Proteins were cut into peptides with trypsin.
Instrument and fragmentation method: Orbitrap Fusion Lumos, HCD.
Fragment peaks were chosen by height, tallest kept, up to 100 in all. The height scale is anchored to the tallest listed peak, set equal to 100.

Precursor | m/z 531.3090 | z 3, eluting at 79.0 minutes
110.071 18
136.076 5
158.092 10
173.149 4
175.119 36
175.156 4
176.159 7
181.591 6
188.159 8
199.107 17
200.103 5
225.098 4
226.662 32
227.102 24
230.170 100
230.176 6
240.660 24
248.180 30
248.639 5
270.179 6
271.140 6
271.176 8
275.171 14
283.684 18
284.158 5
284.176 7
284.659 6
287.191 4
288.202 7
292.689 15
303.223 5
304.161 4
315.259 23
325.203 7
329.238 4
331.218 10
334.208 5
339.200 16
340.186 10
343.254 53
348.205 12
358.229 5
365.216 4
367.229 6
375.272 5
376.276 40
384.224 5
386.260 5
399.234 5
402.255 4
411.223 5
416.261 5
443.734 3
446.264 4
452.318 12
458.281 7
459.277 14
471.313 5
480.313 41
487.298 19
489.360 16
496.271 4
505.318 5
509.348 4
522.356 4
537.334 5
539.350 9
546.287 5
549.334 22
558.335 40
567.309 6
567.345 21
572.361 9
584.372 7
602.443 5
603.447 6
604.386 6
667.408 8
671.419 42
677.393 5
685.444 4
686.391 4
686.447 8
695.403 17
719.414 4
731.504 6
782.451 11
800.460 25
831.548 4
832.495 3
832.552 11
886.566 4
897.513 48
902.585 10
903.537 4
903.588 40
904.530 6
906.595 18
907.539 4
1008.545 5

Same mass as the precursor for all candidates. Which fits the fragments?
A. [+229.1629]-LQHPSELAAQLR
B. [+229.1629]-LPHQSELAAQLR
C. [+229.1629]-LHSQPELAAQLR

Candidate C. Matched ions (b and y): 9 for A, 8 for B and 15 for C.

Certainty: near certain
Fragment matches: whole tag at 230.170 | b1 at 343.254 | y8 at 897.513 | y6 at 671.419 | b2 at 480.313 | y5 at 558.335 | y1 at 175.119 | y7 at 800.460 | int PE at 227.102 | b2^2 at 240.660 | a1 at 315.259 | b3-H2O at 549.334 | b3 at 567.345 | y4 at 487.298 | immonium H at 110.071 | b4 at 695.403 | int PE-CO at 199.107 | b4-H2O^2 at 339.200 | b3-H2O^2 at 275.171 | a2 at 452.318 | b4^2 at 348.205 | y7-H2O at 782.451 | y1-NH3 at 158.092 | int PEL at 340.186 | a3 at 539.350 | a4 at 667.408 | y2-NH3 at 271.176 | y2 at 288.202 | b3^2 at 284.176 | int AAQ at 271.140 | int AQ at 200.103 | int LAAQ at 384.224 | y3-NH3 at 399.234 | int PELA at 411.223 | y9-NH3 at 1008.545 | y3 at 416.261 | b4-H2O at 677.393 | int HS at 225.098